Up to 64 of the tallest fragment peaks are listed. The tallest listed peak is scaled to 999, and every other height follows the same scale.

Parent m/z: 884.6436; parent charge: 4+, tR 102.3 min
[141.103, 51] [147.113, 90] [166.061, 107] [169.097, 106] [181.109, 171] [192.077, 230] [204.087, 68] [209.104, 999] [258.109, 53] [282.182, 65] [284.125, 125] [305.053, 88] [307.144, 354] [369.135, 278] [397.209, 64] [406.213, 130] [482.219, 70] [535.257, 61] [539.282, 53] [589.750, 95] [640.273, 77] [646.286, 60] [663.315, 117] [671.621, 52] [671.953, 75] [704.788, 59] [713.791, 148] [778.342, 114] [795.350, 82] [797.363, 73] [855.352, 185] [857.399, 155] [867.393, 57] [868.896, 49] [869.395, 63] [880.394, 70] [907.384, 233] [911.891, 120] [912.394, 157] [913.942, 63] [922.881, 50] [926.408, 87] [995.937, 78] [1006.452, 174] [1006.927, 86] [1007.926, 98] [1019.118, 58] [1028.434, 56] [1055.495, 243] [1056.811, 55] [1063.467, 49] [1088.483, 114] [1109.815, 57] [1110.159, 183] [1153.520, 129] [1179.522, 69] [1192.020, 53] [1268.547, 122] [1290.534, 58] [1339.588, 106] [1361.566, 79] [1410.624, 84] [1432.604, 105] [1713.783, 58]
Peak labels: y1 +K = 147.113, y2 +C[Carbamidomethyl] = 307.144, y3 +V = 406.213, y4 +E = 535.257, y5 +Q = 663.315, y6 +D = 778.342, y7 +E = 907.384, y8 +V = 1006.452, y9 +F = 1153.520, y10 +D[Cation:Na] = 1290.534, y11 +A = 1361.566, y12 +A = 1432.604, y15 +PAI = 1713.783, y15++ = 857.399, y16++ +L = 913.942, y19++ +PAD = 1055.495, y29+++ = 1109.815, b2 +AH = 209.104, b3 +C[Carbamidomethyl] = 369.135, b4 +L = 482.219, b7 +SEV = 797.363, b8 +E = 926.408, b9 +H = 1063.467, b10++ +D = 589.750, b11++ +T = 640.273, b12++ +M[Oxidation] = 713.791, b15++ +PAD = 855.352, b16++ +L = 911.891, b18++ +PA = 995.937, b22++ = 1192.020, y5-NH3 = 646.286, y25-H2O++ = 1410.624, b12-H2O++ = 704.788, a2 = 181.109, p-NH3++++ = 880.394, int. PA-CO = 141.103, int. PA = 169.097, int. QE = 258.109, int. LPA = 282.182, int. PAD = 284.125, int. PADL = 397.209, b16++ iso1 = 912.394, y29+++ iso1 = 1110.159
Proposed peptide: AHC[Carbamidomethyl]LSEVEHDTM[Oxidation]PADLPAIAADFVEDQEVC[Carbamidomethyl]K plus a sodium ion in place of a proton (+21.982 Da), site not determined, fairly high, 90%
Observed mass: 3534.545 Da

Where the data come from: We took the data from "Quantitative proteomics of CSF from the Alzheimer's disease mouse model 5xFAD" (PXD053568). Derived from Mus musculus. The study tests how amyloid pathology in the 5xFAD Alzheimer's disease mouse model changes the cerebrospinal fluid proteome, using an improved CSF collection method. CSF from 7-month-old 5xFAD mice and wild-type littermates (n = 5 each) was analysed by label-free LC-MS/MS with both data-dependent and data-independent acquisition. Conditions of this sample: material: cerebrospinal fluid. The proteins were cleaved with trypsin. Data were collected with HCD fragmentation on Q Exactive HF.